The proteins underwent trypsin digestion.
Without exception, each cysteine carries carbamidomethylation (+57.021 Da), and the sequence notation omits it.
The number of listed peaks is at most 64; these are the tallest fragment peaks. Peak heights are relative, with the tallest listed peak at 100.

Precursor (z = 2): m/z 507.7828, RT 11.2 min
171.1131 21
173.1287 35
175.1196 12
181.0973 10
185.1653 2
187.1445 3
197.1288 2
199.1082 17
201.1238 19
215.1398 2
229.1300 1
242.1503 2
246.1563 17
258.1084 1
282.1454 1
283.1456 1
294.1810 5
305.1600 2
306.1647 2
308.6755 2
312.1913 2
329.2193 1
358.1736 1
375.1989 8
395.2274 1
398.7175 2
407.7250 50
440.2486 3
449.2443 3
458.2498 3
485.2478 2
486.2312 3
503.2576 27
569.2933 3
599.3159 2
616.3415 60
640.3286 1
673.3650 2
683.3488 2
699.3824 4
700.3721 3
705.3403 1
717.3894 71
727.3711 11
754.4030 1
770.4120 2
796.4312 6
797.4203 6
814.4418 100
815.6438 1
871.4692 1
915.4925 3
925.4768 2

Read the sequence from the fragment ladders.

The neutral mass of the precursor (m/z 507.7828, 2+) is 1013.551 Da.

y ladder (C-terminus first), start = water + proton (19.018):
y1 175.1196: +156.1018 = R
y2 246.1563: +71.0367 = A
y3 375.1989: +129.0426 = E
y4 503.2576: +128.0587 = Q
y5 616.3415: +113.0839 = L/I
y6 717.3894: +101.0479 = T
y7 814.4418: +97.0524 = P
y8 915.4925: +101.0507 = T
The whole peptide (MH+) lies 99.07 above the last y ion, matching V

The matched peptide is VTPTLQEAR, calculated mass 1013.551 Da. The ladders do not distinguish L from I.

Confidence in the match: 0.99
Peak assignments:
171.1131,int. TP-CO
173.1287,a2
175.1196,y1
181.0973,int. TP-H2O
187.1445,int. TL-CO
197.1288,int. TL-H2O
199.1082,int. TP
201.1238,b2
215.1398,int. TL
229.1300,y2-NH3
242.1503,int. LQ
246.1563,y2
258.1084,int. QE
294.1810,int. PTL-H2O
308.6755,y5++
312.1913,int. PTL
358.1736,y3-NH3
375.1989,y3
398.7175,y7-H2O++
407.7250,y7++
440.2486,int. PTLQ
449.2443,y8-H2O++
458.2498,y8++
485.2478,y4-H2O
486.2312,y4-NH3
503.2576,y4
569.2933,int. PTLQE
599.3159,y5-NH3
616.3415,y5
640.3286,int. PTLQEA
699.3824,y6-H2O
717.3894,y6
796.4312,y7-H2O
797.4203,y7-NH3
814.4418,y7
915.4925,y8